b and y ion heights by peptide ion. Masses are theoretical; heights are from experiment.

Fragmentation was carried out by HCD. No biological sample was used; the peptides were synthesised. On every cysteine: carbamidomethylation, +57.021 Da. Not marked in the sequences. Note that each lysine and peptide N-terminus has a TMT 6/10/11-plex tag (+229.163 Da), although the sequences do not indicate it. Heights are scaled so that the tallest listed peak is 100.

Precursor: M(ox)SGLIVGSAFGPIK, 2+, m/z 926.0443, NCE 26
376.276 ... 100% = y1
377.206 ... 30% = b1
464.238 ... 12% = b2
489.360 ... 2% = y2
521.259 ... 9% = b3
586.413 ... 42% = y3
634.343 ... 39% = b4
643.434 ... 70% = y4
747.427 ... 60% = b5
790.502 ... 44% = y5
846.496 ... 65% = b6
861.540 ... 22% = y6
903.517 ... 12% = b7
948.572 ... 17% = y7
990.549 ... 13% = b8
1005.593 ... 90% = y8
1061.586 ... 17% = b9
1104.661 ... 56% = y9
1208.655 ... 19% = b10
1217.745 ... 23% = y10
1265.676 ... 14% = b11
1330.830 ... 3% = y11
1387.851 ... 11% = y12
1474.883 ... 15% = y13

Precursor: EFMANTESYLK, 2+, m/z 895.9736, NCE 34
359.213 ... 87% = b1
376.276 ... 100% = y1
489.360 ... 44% = y2
506.281 ... 59% = b2
637.322 ... 59% = b3
652.423 ... 22% = y3
708.359 ... 36% = b4
739.455 ... 43% = y4
822.402 ... 31% = b5
868.498 ... 19% = y5
923.449 ... 16% = b6
969.545 ... 18% = y6
1052.492 ... 22% = b7
1083.588 ... 22% = y7
1139.524 ... 18% = b8
1154.625 ... 26% = y8
1285.666 ... 18% = y9
1302.587 ... 12% = b9
1415.671 ... 12% = b10
1432.734 ... 18% = y10

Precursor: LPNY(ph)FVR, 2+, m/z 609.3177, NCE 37
175.119 ... 73% = y1
274.187 ... 7% = y2
343.254 ... 92% = b1
421.256 ... 5% = y3
438.194 ... 10% = y6²⁺
440.307 ... 1% = b2
554.350 ... 28% = b3
664.285 ... 4% = y4
778.328 ... 5% = y5
797.380 ... 23% = b4
875.381 ... 100% = y6
944.448 ... 17% = b5
1043.516 ... 14% = b6